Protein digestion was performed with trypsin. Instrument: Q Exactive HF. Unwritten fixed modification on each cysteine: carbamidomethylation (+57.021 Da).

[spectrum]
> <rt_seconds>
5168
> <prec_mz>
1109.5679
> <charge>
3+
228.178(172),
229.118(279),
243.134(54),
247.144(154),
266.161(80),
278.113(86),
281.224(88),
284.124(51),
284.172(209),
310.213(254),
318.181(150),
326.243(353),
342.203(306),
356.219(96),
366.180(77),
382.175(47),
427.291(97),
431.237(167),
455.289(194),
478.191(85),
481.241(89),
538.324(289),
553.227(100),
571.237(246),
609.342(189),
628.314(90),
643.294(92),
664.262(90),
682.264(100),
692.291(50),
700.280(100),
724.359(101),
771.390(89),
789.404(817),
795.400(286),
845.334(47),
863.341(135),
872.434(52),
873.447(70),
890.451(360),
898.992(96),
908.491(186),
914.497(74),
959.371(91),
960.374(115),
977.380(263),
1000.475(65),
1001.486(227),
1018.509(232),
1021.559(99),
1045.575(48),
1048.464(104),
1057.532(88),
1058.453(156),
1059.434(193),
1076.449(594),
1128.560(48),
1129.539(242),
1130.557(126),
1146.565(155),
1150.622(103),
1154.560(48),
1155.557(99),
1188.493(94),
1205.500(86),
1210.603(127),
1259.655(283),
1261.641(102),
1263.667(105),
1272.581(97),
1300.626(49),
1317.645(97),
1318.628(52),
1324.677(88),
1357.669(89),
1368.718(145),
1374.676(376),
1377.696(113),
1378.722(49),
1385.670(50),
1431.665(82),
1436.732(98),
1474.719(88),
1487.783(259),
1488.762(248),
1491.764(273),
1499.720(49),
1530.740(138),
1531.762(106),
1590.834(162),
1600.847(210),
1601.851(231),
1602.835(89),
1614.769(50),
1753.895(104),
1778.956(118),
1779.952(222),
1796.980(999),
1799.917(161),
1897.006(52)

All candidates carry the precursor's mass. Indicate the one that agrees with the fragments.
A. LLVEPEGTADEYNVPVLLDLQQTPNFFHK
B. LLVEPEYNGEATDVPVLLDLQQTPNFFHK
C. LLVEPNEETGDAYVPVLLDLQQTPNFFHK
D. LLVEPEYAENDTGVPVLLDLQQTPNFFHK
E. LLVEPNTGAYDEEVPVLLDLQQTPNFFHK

Candidate A, LLVEPEGTADEYNVPVLLDLQQTPNFFHK. The b and y ion matches total 19 for A, 17 for B, 17 for C, 17 for D and 17 for E.

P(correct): 0.99
Peak labels: y2-H2O (266.161), int. PEG (284.124), y2 (284.172), int. PVL (310.213), b3 (326.243), int. LVE (342.203), a4 (427.291), y3 (431.237), b4 (455.289), int. PVLLD (538.324), int. PEGTAD (571.237), y6 (789.404), y7-H2O (872.434), y7 (890.451), y15^2 (898.992), y8-NH3 (1001.486), y8 (1018.509), y9-H2O (1128.560), y9-NH3 (1129.539), y9 (1146.565), b11 (1154.560), y10 (1259.655), b12 (1317.645), y11-NH3 (1357.669), y11 (1374.676), b13 (1431.665), y25^2 (1436.732), y12 (1487.783), b14 (1530.740), y13 (1600.847), y13 iso1 (1601.851), y15-H2O (1778.956), y15-NH3 (1779.952), y15 (1796.980)